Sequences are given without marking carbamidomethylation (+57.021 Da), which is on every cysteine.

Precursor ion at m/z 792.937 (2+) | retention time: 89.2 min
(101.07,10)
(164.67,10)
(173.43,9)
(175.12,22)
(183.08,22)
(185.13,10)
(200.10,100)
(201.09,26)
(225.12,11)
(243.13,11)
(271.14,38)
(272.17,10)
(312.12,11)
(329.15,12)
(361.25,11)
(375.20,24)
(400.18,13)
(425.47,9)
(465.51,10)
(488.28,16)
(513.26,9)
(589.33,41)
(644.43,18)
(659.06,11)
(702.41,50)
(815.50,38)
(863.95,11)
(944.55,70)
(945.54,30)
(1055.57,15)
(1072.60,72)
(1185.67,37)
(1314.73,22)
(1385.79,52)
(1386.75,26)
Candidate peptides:
1) AQAELQELLTIAER [very strong, 99%]
Matched intensity: 81%
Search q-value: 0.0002
Protein: Lysine-specific demethylase 5C (KDM5C, P41229)
Precursor neutral mass: 1583.859 Da
Residues whose order the peaks leave open: A1-Q2, A12-E13
Peaks accounted for:
200.10: b2+
1072.60: y9+
944.55: y8+
1385.79: y12+
702.41: y6+
589.33: y5+
815.50: y7+
271.14: b3+
1185.67: y10+
201.09: int AE
375.20: y3+
183.08: b2-NH3+
175.12: y1+
1314.73: y11+
488.28: y4+
1055.57: y9-NH3+
400.18: b4+
329.15: int QAE
243.13: int EL
225.12: int EL-H2O
101.07: immonium Q
185.13: int IA
513.26: b5+

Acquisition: The biological source of the sample is Homo sapiens. Experimental condition: strain: VCaP; material: prostate cancer cell line. Protein digestion was performed with trypsin. The instrument in this experiment was Q Exactive Plus; ions were fragmented by HCD.